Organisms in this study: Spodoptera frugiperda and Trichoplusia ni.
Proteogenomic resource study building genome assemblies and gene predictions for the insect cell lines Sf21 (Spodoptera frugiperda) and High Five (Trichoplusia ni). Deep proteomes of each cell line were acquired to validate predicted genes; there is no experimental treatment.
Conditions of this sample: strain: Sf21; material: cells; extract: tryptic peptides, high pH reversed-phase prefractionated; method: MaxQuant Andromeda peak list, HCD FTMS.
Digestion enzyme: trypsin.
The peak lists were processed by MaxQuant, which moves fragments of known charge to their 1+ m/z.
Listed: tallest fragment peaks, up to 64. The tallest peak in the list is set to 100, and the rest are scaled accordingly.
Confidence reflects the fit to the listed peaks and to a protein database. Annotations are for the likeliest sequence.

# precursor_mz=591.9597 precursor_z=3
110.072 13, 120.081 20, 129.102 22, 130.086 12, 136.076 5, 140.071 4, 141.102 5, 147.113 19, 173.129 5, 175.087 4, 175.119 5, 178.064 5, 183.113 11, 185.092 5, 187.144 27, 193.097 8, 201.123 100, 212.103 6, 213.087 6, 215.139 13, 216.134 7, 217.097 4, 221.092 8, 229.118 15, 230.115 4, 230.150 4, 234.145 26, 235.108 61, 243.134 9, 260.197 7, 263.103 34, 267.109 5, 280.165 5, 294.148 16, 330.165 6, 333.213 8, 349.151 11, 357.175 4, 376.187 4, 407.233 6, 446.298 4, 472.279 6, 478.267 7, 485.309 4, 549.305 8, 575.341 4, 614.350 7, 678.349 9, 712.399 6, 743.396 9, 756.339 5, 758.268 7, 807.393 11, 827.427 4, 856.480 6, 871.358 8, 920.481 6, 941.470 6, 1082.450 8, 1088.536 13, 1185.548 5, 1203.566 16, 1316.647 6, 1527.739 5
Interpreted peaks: y1 +K at 147.113, y2 +S at 234.145, y3 +V at 333.213, y4 +I at 446.298, y5 +E at 575.341, y6 +H at 712.399, y7 +D at 827.427, y8 +N at 941.470, y9 +F at 1088.536, y10 +D at 1203.566, y11 +L at 1316.647, b2 +DL at 229.118, b3 +Q at 357.175, y1-H2O at 129.102, y1-NH3 at 130.086, y2-H2O at 216.134, y4-NH3++ at 215.139, y10-H2O at 1185.548, y13-H2O at 1527.739, a2 at 201.123, internal QT-H2O at 212.103, internal QT at 230.115, internal DF-CO at 235.108, internal EI at 243.134, internal DF at 263.103, internal HE at 267.109, internal TLD at 330.165, internal LDF at 376.187, imm(H) at 110.072, imm(F) at 120.081
Suggested sequence: DLQTLDFNDHEIVSK, 99%
Modifications: none
Formula: C77H120N20O28
Theoretical neutral mass: 1772.8581 Da
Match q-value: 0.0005
Measured neutral mass: 1772.857 Da
Order taken from the database: D1-L2